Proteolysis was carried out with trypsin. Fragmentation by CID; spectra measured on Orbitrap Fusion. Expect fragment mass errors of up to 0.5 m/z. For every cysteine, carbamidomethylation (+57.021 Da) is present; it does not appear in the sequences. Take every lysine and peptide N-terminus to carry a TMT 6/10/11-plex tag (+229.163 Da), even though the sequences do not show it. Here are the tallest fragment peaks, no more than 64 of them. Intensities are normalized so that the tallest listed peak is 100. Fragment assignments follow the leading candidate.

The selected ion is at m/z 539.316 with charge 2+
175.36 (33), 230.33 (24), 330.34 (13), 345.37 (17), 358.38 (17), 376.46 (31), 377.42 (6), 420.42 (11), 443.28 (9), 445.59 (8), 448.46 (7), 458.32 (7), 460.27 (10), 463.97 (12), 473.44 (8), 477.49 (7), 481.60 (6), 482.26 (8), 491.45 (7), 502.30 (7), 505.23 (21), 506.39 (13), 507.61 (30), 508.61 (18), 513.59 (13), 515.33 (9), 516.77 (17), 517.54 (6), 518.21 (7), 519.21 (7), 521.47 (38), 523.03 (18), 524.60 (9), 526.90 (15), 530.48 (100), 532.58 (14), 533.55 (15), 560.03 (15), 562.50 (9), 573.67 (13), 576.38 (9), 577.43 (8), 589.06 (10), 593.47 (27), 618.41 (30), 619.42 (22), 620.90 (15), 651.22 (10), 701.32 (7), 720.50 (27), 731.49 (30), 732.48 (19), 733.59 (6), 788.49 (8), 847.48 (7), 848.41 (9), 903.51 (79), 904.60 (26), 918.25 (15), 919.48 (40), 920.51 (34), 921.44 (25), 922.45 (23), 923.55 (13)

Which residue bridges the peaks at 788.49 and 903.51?
The residue matching the gap of 115.02 is aspartate (D), residue mass 115.03.

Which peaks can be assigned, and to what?
175.36: y1 +R; 460.27: y4 +LGD; 720.50: y6 +FL; 358.38: b1 +Q; 505.23: b2 +F; 618.41: b3 +L; 731.49: b4 +L; 788.49: b5 +G; 903.51: b6 +D; 443.28: y4-17; 330.34: a1; 477.49: a2; 530.48: precursor-18^2; 904.60: b6 iso1

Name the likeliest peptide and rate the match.
QFLLGDR [probable, 95%]

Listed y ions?
y1, y4 and y6.

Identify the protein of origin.
SUN domain-containing protein 2 (Sun2, Q8BJS4), residues 477 to 483; it is shared, with other genes numbering 1.

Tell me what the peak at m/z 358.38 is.
m/z 358.38 represents b1, namely the first residue (Q), charge 1+.

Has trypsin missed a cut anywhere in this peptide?
The peptide contains none.